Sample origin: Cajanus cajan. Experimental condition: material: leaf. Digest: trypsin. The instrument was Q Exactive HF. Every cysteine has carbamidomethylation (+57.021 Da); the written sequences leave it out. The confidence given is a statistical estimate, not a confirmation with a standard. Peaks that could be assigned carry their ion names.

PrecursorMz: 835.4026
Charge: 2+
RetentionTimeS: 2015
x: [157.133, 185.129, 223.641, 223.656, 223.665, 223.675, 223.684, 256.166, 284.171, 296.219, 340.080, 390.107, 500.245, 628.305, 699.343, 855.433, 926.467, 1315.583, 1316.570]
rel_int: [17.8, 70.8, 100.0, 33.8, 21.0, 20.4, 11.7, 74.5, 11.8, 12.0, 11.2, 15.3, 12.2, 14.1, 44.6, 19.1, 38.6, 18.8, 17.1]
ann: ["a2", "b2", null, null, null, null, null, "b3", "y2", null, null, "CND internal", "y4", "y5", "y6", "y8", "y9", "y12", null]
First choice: IAAVCNDAGVAQSEHK (confidence 99%)
Modified residues: only the fixed ones; Elemental formula: C68H112N22O25S; Calculated monoisotopic mass: 1668.7890 Da; Matched intensity: 60%; Bonds covered: 9 of 15; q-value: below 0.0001; Stretches of unproven order: I1-A2, C5-D7, G9-V10, S13-E14, H15-K16